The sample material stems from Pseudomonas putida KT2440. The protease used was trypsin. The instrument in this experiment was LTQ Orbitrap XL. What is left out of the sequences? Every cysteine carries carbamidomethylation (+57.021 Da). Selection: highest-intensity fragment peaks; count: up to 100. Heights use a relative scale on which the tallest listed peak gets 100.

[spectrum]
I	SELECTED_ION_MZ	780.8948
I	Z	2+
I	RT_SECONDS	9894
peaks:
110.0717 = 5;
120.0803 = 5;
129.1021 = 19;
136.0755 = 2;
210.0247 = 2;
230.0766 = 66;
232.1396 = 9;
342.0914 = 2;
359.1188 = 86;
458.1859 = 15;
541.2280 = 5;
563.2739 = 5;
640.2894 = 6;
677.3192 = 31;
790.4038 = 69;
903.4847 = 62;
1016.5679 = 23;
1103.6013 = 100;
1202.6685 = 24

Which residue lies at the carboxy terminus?
R (arginine).

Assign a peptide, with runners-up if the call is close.
NDEVSLIINTTEGR (secure, 99%)

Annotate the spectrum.
| m/z | ion |
|---|---|
| 232.1396 | y2 |
| 563.2739 | y5 |
| 677.3192 | y6 |
| 790.4038 | y7 |
| 903.4847 | y8 |
| 1016.5679 | y9 |
| 1103.6013 | y10 |
| 1202.6685 | y11 |
| 230.0766 | b2 |
| 359.1188 | b3 |
| 458.1859 | b4 |
| 342.0914 | b3-NH3 |
| 640.2894 | b6-H2O |